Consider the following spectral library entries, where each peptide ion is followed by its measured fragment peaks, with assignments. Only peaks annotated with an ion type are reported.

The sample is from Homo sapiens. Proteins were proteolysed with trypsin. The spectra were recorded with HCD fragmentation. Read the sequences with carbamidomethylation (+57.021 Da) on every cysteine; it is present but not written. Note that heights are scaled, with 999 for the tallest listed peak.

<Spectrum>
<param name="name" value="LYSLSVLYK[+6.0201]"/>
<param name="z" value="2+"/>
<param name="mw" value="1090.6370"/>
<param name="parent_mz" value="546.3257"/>
<mz>135.122 136.076 136.107 153.133 173.129 185.164 201.123 213.159 249.160 251.103 270.144 277.155 288.156 316.197 346.176 387.223 429.284 615.378 728.467 815.498 960.550 978.563</mz>
<h>101 999 53 117 187 102 133 74 610 60 53 152 53 128 52 58 92 108 113 632 67 212</h>
<label>"y1-H2O" "immonium Y" "y1-NH3" "y1" "internal SL-CO" "internal VL-CO" "internal SL" "internal VL" "a2" "internal YS" "internal SLS-H2O" "b2" "internal SLS" "y2" "b3-H2O" "internal SLSV" "y3" "y5" "y6" "y7" "y8-H2O" "y8"</label>
</Spectrum>
How sure: 0.99

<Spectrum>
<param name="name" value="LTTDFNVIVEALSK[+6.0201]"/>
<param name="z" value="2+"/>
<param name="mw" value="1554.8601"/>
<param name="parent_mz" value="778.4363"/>
<mz>120.081 153.133 173.129 185.129 187.144 197.128 201.123 203.103 215.139 217.082 229.117 240.165 262.119 298.178 300.120 318.131 353.250 424.286 431.215 478.198 553.328 652.399 662.372 765.480 769.439 864.551 978.594 1125.659</mz>
<h>562 133 181 302 845 379 167 115 605 182 91 319 128 217 101 203 143 291 220 162 333 470 97 999 106 453 758 429</h>
<label>"immonium F" "y1" "internal LS-CO" "internal AL" "a2" "b2-H2O" "internal LS" "internal TT" "b2" "internal TD" "internal VE" "y2" "internal FN" "b3-H2O" "internal TTD-H2O" "internal TTD" "y3" "y4" "b4" "internal TDFN" "y5" "y6" "y12-H2O++" "y7" "p-H2O++" "y8" "y9" "y10"</label>
</Spectrum>
How sure: 0.99